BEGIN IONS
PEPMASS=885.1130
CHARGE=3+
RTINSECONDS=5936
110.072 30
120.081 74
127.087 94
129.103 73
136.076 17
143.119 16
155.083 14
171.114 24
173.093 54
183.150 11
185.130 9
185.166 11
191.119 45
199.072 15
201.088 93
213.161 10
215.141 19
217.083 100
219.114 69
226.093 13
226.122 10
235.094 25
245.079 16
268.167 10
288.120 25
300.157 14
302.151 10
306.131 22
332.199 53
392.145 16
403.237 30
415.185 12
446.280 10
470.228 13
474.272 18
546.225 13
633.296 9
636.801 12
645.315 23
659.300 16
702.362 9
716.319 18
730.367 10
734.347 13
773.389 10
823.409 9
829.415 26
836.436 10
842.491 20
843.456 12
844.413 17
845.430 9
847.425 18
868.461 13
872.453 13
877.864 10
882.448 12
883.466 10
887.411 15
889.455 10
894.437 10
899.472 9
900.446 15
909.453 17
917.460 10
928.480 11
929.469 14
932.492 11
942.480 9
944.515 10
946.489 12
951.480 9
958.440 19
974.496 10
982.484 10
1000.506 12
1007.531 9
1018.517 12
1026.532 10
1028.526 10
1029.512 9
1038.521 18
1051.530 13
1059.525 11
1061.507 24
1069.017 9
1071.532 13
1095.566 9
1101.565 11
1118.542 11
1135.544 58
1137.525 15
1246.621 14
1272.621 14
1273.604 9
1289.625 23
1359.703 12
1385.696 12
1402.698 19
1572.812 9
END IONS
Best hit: AFLAAGDKDGDGK[+43.0058]IGIDEFATLVAES
Assignment confidence: 0.85
Mods: carbamylation on K13; Calculated monoisotopic mass: 2652.2919 Da; Error: +9.5 ppm; Intensity explained: 36%; Backbone bonds with an ion: 14 of 25; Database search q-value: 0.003; Source protein: Parvalbumin (PVALB, A0A6J0T480); Taxon: Pogona vitticeps
Interpreted peaks: y2-18 217.083 | F immonium 120.081 | b2 219.114 | b3 332.199 | a2 191.119 | b4 403.237 | y3-18 288.120 | y2 235.094 | b11 1061.507 | b13 1289.625 | b13^2 645.315 | y3 306.131 | b14 1402.698 | b5 474.272 | b17^2 844.413 | int DEF 392.145 | int VAE 300.157 | b13-17^2 636.801 | b14-17 1385.696 | int GIDE 415.185 | b21-18^2 1059.525 | b9 889.455 | b19^2 982.484 | a5 446.280 | b15^2 730.367 | b16 1572.812 | y16-18^2 845.430

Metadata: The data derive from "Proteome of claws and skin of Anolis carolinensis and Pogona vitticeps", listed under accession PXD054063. Species in the dataset: Anolis carolinensis and Pogona vitticeps. Conditions of this sample: material: back skin. Digestion was done with trypsin. MS2 spectra: HCD, acquired on Orbitrap Exploris 480.